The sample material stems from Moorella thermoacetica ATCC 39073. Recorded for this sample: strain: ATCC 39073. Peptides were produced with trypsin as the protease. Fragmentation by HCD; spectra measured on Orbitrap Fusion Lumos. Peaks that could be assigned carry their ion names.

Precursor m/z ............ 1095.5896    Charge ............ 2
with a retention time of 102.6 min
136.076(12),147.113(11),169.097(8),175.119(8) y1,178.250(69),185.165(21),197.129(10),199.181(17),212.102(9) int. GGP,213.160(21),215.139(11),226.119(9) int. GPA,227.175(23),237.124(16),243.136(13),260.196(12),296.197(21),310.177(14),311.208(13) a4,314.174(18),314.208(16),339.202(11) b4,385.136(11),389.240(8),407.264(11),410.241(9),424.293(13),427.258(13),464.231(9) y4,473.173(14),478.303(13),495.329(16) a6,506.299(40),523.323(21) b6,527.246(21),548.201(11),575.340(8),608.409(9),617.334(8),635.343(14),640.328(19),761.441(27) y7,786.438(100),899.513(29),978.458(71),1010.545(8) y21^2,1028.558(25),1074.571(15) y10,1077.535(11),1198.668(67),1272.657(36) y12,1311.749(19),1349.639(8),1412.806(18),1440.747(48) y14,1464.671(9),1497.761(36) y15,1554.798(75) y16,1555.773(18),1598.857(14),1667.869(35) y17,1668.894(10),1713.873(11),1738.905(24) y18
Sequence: LGPALALGGPAPTPTDALITMGR
Estimated confidence: 0.90
Error: -10.6 ppm